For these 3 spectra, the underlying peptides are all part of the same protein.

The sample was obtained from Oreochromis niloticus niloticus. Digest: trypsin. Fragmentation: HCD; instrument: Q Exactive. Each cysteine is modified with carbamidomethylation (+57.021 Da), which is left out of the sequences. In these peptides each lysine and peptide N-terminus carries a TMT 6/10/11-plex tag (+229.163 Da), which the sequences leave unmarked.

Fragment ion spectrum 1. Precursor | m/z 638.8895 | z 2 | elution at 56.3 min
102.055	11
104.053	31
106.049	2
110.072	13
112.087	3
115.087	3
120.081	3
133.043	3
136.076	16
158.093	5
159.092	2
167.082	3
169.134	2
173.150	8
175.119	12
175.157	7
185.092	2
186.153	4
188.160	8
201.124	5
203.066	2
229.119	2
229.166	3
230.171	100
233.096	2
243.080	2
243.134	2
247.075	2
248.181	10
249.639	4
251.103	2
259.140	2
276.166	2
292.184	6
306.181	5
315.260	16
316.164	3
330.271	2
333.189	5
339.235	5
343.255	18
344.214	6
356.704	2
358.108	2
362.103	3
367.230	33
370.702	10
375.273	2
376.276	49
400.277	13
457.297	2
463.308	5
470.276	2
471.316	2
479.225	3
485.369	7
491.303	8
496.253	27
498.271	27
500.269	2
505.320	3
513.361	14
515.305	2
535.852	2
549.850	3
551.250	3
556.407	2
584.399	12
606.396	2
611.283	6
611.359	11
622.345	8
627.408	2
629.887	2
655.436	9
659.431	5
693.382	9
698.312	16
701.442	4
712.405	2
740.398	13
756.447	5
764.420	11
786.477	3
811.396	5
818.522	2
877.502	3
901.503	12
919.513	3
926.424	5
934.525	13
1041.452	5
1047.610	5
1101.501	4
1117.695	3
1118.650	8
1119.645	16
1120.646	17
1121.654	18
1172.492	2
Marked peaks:
  376.276 y1 +K
  491.303 y2 +D
  622.345 y3 +M
  693.382 y4 +A
  764.420 y5 +A
  877.502 y6 +L
  934.525 y7 +G
  343.255 b1 +L
  400.277 b2 +G
  513.361 b3 +L
  584.399 b4 +A
  655.436 b5 +A
  786.477 b6 +M
  901.503 b7 +D
  315.260 a1
  485.369 a3
  556.407 a4
  629.887 p-18^2
  104.053 immonium M
  230.171 intact tag
Rank 1: LGLAAMDK - very strong

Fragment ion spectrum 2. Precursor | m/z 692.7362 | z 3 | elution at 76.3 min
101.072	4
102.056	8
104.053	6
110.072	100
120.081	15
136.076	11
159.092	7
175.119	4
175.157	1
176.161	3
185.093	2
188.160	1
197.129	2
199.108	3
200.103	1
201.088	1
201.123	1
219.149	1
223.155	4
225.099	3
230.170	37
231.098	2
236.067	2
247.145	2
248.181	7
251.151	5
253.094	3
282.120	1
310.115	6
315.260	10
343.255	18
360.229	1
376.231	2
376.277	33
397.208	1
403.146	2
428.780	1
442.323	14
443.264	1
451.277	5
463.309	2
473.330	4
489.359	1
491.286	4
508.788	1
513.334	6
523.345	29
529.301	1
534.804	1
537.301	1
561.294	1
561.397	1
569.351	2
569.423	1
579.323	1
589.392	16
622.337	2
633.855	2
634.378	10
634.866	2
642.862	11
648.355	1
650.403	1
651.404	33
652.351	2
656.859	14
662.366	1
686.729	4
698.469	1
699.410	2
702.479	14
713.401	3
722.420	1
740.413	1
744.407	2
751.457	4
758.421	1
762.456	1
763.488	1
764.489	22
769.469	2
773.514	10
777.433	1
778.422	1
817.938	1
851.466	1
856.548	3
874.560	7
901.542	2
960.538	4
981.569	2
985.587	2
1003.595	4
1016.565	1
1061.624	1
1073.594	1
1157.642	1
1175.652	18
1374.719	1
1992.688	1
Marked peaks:
  376.277 y1 +K
  523.345 y2 +F
  651.404 y3 +Q
  764.489 y4 +L
  901.542 y5 +H
  451.277 y5^2
  1016.565 y6 +D
  508.788 y6^2
  1073.594 y7 +G
  537.301 y7^2
  652.351 y9^2 +TE
  1374.719 y10 +A
  744.407 y11^2 +L
  817.938 y12^2 +F
  343.255 b1 +L
  442.323 b2 +V
  589.392 b3 +F
  702.479 b4 +L
  773.514 b5 +A
  874.560 b6 +T
  1003.595 b7 +E
  1175.652 b9 +GD
  656.859 b10^2 +H
  713.401 b11^2 +L
  777.433 b12^2 +Q
  634.378 y3-17
  856.548 b6-18
  985.587 b7-18
  1157.642 b9-18
  315.260 a1
  561.397 a3
  686.729 p-18^3
  219.149 VF-28 internal
  223.155 HL-28 internal
  225.099 DH-28 internal
  231.098 TE internal
  247.145 VF internal
  251.151 HL internal
  253.094 DH internal
  310.115 GDH internal
  360.229 VFL internal
  403.146 TEGD internal
  101.072 immonium Q
  102.056 immonium E
  110.072 immonium H
  120.081 immonium F
  230.170 intact tag
Rank 1: LVFLATEGDHLQFK - very strong

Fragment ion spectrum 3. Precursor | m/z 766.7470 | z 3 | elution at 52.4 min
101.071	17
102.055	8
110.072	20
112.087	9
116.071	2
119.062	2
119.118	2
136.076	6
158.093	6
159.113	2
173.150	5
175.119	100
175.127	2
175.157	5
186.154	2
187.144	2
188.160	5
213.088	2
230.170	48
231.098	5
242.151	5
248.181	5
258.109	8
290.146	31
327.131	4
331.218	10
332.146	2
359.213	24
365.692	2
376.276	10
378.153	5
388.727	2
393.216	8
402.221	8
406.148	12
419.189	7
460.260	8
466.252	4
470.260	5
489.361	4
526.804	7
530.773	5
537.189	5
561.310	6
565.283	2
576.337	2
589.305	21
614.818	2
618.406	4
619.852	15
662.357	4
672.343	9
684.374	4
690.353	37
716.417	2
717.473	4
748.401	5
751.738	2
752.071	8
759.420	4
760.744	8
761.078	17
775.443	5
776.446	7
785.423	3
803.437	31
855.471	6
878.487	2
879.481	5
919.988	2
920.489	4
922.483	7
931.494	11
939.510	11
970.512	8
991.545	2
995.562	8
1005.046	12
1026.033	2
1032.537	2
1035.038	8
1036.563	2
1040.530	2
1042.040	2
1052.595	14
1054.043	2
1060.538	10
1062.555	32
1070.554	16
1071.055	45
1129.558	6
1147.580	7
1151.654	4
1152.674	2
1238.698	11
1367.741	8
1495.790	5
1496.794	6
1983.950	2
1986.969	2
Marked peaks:
  175.119 y1 +R
  290.146 y2 +D
  419.189 y3 +E
  776.446 y4 +K
  388.727 y4^2
  939.510 y5 +Y
  470.260 y5^2
  1052.595 y6 +L
  526.804 y6^2
  1151.654 y7 +V
  576.337 y7^2
  1238.698 y8 +S
  619.852 y8^2
  1367.741 y9 +E
  684.374 y9^2
  1495.790 y10 +Q
  748.401 y10^2
  855.471 y12^2 +TL
  919.988 y13^2 +E
  970.512 y14^2 +T
  359.213 b1 +E
  460.260 b2 +T
  589.305 b3 +E
  690.353 b4 +T
  803.437 b5 +L
  931.494 b6 +Q
  1060.538 b7 +E
  1147.580 b8 +S
  1005.046 b13^2
  1062.555 b14^2 +D
  158.093 y1-17
  759.420 y4-17
  922.483 y5-17
  672.343 b4-18
  785.423 b5-18
  1129.558 b8-18
  1054.043 b14-17^2
  331.218 a1
  561.310 a3
  662.357 a4
  775.443 a5
  1032.537 a7
  760.744 p-18^3
  761.078 p-17^3
  213.088 TE-18 internal
  231.098 TE internal
  242.151 LQ internal
  258.109 QE internal
  332.146 TET internal
  101.071 immonium Q
  102.055 immonium E
  112.087 immonium R-17
  136.076 immonium Y
  230.170 intact tag
  1496.794 y10+i
Rank 1: ETETLQESVLYKEDR - very strong

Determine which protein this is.
Palmitoyl-protein thioesterase 1 (PPT1, I3K7T1).

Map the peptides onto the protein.
ETETLQESVLYKEDR (251-265), LGLAAMDK (266-273), LVFLATEGDHLQFK (277-290).

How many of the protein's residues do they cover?
Covered residues: 37/303 (12%).